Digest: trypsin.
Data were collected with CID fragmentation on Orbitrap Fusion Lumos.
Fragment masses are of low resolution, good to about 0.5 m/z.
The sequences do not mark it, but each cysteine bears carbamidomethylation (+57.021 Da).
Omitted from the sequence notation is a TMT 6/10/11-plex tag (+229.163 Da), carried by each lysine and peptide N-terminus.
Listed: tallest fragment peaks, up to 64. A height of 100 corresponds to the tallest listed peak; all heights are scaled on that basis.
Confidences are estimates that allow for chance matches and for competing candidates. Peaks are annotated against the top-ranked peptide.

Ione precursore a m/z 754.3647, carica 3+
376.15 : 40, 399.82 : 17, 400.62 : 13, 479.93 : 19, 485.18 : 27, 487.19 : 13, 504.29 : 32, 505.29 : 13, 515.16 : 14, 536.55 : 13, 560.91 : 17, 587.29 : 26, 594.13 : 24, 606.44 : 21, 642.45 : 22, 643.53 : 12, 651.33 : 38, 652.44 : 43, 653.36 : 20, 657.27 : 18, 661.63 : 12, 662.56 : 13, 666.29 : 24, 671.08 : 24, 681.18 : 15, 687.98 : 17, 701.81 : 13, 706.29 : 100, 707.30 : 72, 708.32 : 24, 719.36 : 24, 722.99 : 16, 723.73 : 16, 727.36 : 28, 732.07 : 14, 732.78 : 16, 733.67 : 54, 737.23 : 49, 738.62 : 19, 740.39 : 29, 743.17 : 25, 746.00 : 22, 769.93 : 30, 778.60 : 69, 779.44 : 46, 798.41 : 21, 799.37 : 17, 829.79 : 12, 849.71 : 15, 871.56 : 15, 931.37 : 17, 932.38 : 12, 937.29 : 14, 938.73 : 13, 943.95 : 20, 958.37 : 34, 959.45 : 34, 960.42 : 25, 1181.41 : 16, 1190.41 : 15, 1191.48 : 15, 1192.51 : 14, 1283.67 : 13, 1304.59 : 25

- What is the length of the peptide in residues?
  Its length is 17 residues.

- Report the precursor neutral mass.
  Using (m/z − 1.00728) × 3, the mass is 2260.072 Da.

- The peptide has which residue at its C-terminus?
  Lysine, symbol K.

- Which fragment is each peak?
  {"b5": 706.29, "y12^2+": 778.60, "b12^2+": 652.44, "y1": 376.15, "y3": 651.33, "y5": 958.37, "y2": 504.29, "b4-H2O": 587.29, "y9^2+": 666.29, "y4": 798.41, "y5^2+": 479.93, "y4^2+": 399.82, "b8": 931.37, "b13^2+": 732.78, "b11": 1190.41, "y2 M+1": 505.29, "y10^2+": 701.81, "b8 M+1": 932.38}

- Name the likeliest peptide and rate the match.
  GSCATPGAGSDICFM[+15.9949]QK - 0.99

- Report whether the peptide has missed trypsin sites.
  No missed cleavages.